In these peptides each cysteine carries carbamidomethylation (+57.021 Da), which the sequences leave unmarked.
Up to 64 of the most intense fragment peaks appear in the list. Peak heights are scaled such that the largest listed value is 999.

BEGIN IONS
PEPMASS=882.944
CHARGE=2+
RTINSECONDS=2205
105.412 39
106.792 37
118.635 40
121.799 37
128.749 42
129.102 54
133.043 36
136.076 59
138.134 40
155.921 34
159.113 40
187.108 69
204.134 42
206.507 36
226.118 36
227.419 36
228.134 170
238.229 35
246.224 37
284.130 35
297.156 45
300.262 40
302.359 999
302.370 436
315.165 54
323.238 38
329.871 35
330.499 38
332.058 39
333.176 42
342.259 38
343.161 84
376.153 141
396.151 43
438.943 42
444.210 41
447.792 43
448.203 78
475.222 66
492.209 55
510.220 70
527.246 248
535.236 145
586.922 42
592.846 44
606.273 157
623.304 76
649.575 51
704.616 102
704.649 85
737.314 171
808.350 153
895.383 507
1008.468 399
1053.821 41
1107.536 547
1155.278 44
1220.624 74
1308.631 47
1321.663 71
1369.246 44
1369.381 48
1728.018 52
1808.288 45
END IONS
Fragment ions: y1-18 (129.102); y2-17 (187.108); y2 (204.134); b2 (228.134); a3 (315.165); y3 (333.176); b3 (343.161); b4 (444.210); y4 (448.203); b5-18 (527.246); y5 (535.236); y6 (606.273); y7 (737.314); y8 (808.350); y9 (895.383); y10 (1008.468); y11 (1107.536); y12 (1220.624); y13 (1321.663)
Putative IDs:
  LNDTTIVISAMASDEGK - probable, 90%
Modifications: none | Calculated monoisotopic mass: 1763.8611 Da | Explained intensity: 47% | Protein's organism: Legionella pneumophila | Order not fixed by the main ion series: L1-N2, G16-K17

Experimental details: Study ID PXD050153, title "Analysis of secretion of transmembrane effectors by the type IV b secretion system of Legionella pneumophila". Biological source: Legionella pneumophila. The study asks how transmembrane-domain effectors of Legionella pneumophila are secreted by the type IVb (Dot/Icm) secretion system. Bacterial crude membranes were separated on a sucrose density gradient into 12 fractions, and fractions were analysed by in-gel digestion and LC-MS/MS to profile effector localisation. Some inner membrane samples were urea-extracted before analysis. The proteins were cleaved with trypsin. Precursors were fragmented using HCD; instrument: Q Exactive.